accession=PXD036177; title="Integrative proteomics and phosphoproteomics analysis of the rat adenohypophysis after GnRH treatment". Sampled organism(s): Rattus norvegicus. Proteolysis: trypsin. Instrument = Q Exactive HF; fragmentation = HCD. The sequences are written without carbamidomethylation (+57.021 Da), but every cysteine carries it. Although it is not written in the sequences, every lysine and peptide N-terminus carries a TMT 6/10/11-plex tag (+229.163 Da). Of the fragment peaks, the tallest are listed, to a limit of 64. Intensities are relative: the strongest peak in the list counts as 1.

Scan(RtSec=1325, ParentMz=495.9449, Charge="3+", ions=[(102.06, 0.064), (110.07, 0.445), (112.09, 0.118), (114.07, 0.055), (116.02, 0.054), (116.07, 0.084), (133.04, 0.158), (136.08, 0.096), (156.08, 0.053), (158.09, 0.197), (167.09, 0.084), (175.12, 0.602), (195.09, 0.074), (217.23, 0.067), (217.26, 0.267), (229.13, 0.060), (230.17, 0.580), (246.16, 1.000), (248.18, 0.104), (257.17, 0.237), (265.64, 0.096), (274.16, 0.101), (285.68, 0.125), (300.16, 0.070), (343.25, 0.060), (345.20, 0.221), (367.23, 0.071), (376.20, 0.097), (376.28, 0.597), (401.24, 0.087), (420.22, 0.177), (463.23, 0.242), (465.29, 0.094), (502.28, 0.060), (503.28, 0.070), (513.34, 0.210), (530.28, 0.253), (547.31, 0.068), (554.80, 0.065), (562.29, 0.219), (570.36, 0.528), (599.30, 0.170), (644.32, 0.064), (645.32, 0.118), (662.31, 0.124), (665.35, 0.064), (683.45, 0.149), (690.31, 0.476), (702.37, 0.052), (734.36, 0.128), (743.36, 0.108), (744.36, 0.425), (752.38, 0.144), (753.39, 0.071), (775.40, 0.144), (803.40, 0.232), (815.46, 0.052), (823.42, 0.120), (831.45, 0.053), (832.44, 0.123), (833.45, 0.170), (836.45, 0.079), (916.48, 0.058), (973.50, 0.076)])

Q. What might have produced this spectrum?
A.
- GNECLLGHK: 90%

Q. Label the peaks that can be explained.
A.
m/z 102.06: Imm-E
m/z 110.07: Imm-H
m/z 133.04: Imm-C(cam)
m/z 230.17: cleaved tag
m/z 257.17: y2++
m/z 285.68: y3++
m/z 376.28: y1
m/z 401.24: b2
m/z 502.28: a3
m/z 513.34: y2
m/z 530.28: b3
m/z 570.36: y3
m/z 662.31: a4
m/z 683.45: y4
m/z 690.31: b4
m/z 775.40: a5
m/z 803.40: b5
m/z 916.48: b6
m/z 973.50: b7